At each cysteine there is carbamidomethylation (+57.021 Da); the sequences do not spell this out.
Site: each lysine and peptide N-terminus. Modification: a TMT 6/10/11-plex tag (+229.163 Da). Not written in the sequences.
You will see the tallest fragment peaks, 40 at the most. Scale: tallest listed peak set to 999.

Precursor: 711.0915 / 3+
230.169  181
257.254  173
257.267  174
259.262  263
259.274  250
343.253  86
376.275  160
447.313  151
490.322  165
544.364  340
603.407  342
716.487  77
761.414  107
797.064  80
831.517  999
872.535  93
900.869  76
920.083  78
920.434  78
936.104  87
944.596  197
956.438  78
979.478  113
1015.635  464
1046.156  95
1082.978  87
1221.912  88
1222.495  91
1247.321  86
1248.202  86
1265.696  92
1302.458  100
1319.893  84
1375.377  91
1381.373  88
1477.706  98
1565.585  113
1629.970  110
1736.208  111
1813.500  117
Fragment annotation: y1+ +K at 376.275; y2+ +A at 447.313; y3+ +P at 544.364; y5+ +GC at 761.414; b1+ +L at 343.253; b2+ +F at 490.322; b3+ +I at 603.407; b4+ +I at 716.487; b5+ +D at 831.517; b6+ +L at 944.596; b7+ +A at 1015.635; intact tag at 230.169
Peptide: LFIIDLAILEGCPAK (98%)
Molecular formula: C94[13C]8H169N19[15N]2O25S
Calculated mass: 2130.2528 Da
Bonds covered: 11 of 14
Observed mass: 2130.253 Da
Order not shown by the fragments: I8-E10, G11-C12

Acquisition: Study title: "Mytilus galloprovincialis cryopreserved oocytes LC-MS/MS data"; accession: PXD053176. The sample was prepared from Mytilus galloprovincialis. The sample: material: oocytes; multiplexed conditions: seawater control, DMSO 1.5 M, ethylene glycol 1.5 M, each cryoprotectant with flash freezing or monitored slow freezing; fraction: 8. Enzyme used for proteolysis: trypsin. For these measurements the instrument was LTQ Orbitrap Elite.